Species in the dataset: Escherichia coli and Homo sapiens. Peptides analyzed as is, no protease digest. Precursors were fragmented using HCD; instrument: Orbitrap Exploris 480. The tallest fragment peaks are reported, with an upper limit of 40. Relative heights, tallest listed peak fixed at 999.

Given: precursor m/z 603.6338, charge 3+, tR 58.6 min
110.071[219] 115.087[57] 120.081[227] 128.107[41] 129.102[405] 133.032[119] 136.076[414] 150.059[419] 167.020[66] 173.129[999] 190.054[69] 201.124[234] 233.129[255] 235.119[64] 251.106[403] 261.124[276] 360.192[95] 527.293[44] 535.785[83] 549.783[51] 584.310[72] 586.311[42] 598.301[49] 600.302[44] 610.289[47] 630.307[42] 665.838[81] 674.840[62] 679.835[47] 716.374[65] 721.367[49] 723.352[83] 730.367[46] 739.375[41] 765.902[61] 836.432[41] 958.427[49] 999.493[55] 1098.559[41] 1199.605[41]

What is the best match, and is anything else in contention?
  SIYPHGSTDKLPYVTM (near certain, 99%)

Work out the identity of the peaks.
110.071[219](imm(H)) 115.087[57](none) 120.081[227](none) 128.107[41](none) 129.102[405](none) 133.032[119](none) 136.076[414](imm(Y)) 150.059[419](y1) 167.020[66](none) 173.129[999](a2) 190.054[69](none) 201.124[234](b2) 233.129[255](int YP-CO) 235.119[64](int PH) 251.106[403](y2) 261.124[276](int YP) 360.192[95](int PYV) 527.293[44](none) 535.785[83](none) 549.783[51](none) 584.310[72](none) 586.311[42](none) 598.301[49](b5) 600.302[44](b11++) 610.289[47](y5) 630.307[42](none) 665.838[81](none) 674.840[62](y12++) 679.835[47](none) 716.374[65](none) 721.367[49](b13-H2O++) 723.352[83](y13++) 730.367[46](b13++) 739.375[41](none) 765.902[61](none) 836.432[41](none) 958.427[49](b9) 999.493[55](none) 1098.559[41](none) 1199.605[41](b11)

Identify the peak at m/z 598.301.
The peak at m/z 598.301 belongs to b5, i.e. the first 5 residues (SIYPH), charge 1+.